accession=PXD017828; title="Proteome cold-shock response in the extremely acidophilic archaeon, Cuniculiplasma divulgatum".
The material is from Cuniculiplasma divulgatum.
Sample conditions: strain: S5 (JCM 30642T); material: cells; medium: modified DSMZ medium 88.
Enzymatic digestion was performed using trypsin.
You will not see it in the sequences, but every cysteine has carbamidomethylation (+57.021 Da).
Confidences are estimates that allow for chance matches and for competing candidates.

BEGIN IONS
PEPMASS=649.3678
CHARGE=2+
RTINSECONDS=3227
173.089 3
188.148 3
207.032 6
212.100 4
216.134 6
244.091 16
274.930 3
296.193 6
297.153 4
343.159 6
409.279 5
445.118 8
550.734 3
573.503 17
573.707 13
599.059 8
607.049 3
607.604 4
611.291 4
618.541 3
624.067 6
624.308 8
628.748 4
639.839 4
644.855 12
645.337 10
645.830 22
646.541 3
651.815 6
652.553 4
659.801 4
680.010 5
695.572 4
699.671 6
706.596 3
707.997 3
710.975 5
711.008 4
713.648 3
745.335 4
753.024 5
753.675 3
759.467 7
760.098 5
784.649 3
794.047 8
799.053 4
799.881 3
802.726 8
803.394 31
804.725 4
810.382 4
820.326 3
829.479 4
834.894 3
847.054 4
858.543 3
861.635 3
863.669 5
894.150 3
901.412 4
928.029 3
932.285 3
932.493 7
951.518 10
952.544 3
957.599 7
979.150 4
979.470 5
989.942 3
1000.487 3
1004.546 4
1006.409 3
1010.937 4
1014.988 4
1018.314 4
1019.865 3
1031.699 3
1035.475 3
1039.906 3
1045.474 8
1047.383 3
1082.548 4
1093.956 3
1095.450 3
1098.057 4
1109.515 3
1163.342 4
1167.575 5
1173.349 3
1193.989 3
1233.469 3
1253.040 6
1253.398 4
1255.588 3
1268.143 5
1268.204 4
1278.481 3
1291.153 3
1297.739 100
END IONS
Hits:
  ENVPVVIITADK [90%]
Modifications: none
Chemical formula: C58H100N14O19
Matched intensity: 22%
Organism: Cuniculiplasma divulgatum
Neutral mass: 1296.721 Da
Order taken from the database: E1-N2, V6-K12
Ion assignments: 1297.739 (p), 244.091 (b2), 759.467 (y7), 343.159 (b3), 858.543 (y8)